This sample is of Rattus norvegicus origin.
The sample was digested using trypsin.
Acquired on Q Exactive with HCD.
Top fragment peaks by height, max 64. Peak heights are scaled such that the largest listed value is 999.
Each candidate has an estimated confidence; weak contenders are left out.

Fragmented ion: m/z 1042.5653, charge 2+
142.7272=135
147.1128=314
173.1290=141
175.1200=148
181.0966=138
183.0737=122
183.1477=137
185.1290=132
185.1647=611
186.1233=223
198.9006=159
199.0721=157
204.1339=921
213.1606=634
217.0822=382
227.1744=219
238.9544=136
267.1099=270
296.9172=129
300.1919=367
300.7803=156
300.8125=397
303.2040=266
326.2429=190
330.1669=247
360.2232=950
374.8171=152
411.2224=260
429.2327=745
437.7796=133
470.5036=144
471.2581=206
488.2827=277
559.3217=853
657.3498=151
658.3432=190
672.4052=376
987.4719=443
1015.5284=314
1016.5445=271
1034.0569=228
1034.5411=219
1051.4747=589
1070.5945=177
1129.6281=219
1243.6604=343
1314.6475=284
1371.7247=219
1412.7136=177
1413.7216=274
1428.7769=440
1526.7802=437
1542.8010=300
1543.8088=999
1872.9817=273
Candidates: {"VISELNGKN[Deamidated]IEDVIAQGVGK": 0.55, "VISELN[Deamidated]GKNIEDVIAQGVGK": 0.20}
The fragments leave the site open.
Fragment annotation for the first candidate:
m/z 147.1128: y1
m/z 204.1339: y2
m/z 303.2040: y3
m/z 360.2232: y4
m/z 488.2827: y5
m/z 559.3217: y6
m/z 672.4052: y7
m/z 1015.5284: y10
m/z 1243.6604: y12
m/z 1371.7247: y13
m/z 1428.7769: y14
m/z 1542.8010: y15
m/z 213.1606: b2
m/z 300.1919: b3
m/z 429.2327: b4
m/z 1412.7136: b13
m/z 186.1233: y2-18
m/z 471.2581: y5-17
m/z 411.2224: b4-18
m/z 185.1647: a2
m/z 1034.0569: precursor-17^2
m/z 185.1290: int IA
m/z 199.0721: int SE-18
m/z 217.0822: int SE
m/z 330.1669: int ISE
m/z 1413.7216: b13 isotope